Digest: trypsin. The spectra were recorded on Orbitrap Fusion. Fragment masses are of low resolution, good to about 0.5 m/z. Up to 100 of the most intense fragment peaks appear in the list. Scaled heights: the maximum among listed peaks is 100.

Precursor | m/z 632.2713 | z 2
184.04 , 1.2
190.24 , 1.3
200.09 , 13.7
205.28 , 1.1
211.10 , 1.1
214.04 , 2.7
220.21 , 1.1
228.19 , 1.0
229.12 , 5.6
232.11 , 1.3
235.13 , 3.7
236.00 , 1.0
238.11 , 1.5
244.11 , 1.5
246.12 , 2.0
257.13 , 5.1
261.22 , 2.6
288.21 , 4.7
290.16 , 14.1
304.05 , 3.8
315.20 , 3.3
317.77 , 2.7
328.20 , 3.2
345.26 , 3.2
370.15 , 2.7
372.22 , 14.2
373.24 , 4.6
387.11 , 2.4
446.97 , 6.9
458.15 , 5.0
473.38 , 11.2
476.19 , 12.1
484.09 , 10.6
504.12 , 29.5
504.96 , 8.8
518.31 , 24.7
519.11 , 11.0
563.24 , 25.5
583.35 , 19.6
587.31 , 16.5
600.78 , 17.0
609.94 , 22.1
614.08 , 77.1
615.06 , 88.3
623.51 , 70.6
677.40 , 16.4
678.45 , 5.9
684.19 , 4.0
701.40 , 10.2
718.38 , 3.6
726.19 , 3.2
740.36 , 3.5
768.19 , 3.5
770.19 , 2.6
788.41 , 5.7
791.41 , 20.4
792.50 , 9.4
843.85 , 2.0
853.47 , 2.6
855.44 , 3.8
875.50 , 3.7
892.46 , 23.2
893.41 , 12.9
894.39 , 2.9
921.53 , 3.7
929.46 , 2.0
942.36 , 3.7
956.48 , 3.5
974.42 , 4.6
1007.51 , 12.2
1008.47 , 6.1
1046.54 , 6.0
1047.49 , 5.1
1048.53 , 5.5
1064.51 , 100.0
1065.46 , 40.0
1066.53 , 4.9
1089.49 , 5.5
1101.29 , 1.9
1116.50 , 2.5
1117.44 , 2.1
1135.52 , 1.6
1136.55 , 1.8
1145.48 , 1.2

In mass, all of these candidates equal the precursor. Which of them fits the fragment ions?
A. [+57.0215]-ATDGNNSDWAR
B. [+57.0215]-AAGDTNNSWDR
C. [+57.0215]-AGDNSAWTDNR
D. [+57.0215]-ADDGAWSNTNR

Choice B ([+57.0215]-AAGDTNNSWDR).

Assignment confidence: 85%
Assignments:
- b2, 200.09
- a3, 229.12
- b3, 257.13
- y2, 290.16
- b4, 372.22
- b4 M+1, 373.24
- b5, 473.38
- y3, 476.19
- y4, 563.24
- b6, 587.31
- parent-H2O++, 623.51
- y5, 677.40
- y5 M+1, 678.45
- b7, 701.40
- b8, 788.41
- y6, 791.41
- y6 M+1, 792.50
- y7-NH3, 875.50
- y7, 892.46
- y7 M+1, 893.41
- b9-H2O, 956.48
- b9, 974.42
- y8, 1007.51
- y8 M+1, 1008.47
- y9-H2O, 1046.54
- y9, 1064.51
- y9 M+1, 1065.46
- b10, 1089.49